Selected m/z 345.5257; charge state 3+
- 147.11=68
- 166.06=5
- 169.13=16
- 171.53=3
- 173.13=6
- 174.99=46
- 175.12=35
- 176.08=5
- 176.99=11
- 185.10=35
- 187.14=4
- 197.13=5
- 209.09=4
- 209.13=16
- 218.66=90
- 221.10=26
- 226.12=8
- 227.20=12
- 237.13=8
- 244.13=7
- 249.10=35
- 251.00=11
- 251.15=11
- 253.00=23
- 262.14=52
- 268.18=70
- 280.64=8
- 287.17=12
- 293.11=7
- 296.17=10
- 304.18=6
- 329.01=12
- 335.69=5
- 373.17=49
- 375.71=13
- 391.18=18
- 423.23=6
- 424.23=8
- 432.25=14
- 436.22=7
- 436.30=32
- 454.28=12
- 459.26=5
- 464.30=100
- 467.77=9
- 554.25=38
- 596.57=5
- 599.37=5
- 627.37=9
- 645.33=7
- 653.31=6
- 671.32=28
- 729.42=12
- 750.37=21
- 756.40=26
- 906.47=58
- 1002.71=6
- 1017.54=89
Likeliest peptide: KRPVYEDK, very strong, 99%
Modifications: none
Molecular formula: C46H75N13O14
Theoretical neutral mass: 1033.5556 Da
Error: -0.4 ppm
Share of listed intensity explained: 44%
Backbone bonds with an ion: 7 of 7
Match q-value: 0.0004
Taxon: Mus musculus
Neutral mass: 1033.555 Da
Order not fixed by the main ion series: none
Interpreted peaks:
- 147.11=68 y1+
- 166.06=5 ?
- 169.13=16 PV-CO internal
- 171.53=3 ?
- 173.13=6 ?
- 174.99=46 ?
- 175.12=35 ?
- 176.08=5 ?
- 176.99=11 ?
- 185.10=35 ?
- 187.14=4 ?
- 197.13=5 PV internal
- 209.09=4 ?
- 209.13=16 ?
- 218.66=90 ?
- 221.10=26 ?
- 226.12=8 ?
- 227.20=12 ?
- 237.13=8 ?
- 244.13=7 y2-H2O+
- 249.10=35 ?
- 251.00=11 ?
- 251.15=11 ?
- 253.00=23 ?
- 262.14=52 y2+
- 268.18=70 b2-NH3+
- 280.64=8 ?
- 287.17=12 ?
- 293.11=7 YE internal
- 296.17=10 ?
- 304.18=6 ?
- 329.01=12 ?
- 335.69=5 ?
- 373.17=49 y3-H2O+
- 375.71=13 ?
- 391.18=18 y3+
- 423.23=6 ?
- 424.23=8 ?
- 432.25=14 ?
- 436.22=7 b7-NH3++
- 436.30=32 ?
- 454.28=12 ?
- 459.26=5 ?
- 464.30=100 b4-NH3+
- 467.77=9 ?
- 554.25=38 y4+
- 596.57=5 ?
- 599.37=5 ?
- 627.37=9 b5-NH3+
- 645.33=7 ?
- 653.31=6 y5+
- 671.32=28 ?
- 729.42=12 ?
- 750.37=21 y6+
- 756.40=26 b6-NH3+
- 906.47=58 y7+
- 1002.71=6 ?
- 1017.54=89 ?

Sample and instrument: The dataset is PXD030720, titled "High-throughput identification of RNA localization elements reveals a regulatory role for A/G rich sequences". Biological source: Mus musculus. Conditions of this sample: material: RNA pull-down eluate from differentiated neuronal cell lysate; extract: desthiobiotinylated RNA affinity purification. Peptides were generated by digestion with trypsin. Data were collected on Q Exactive HF. Fragment peaks have been charge-reduced to 1+ wherever their charge could be determined.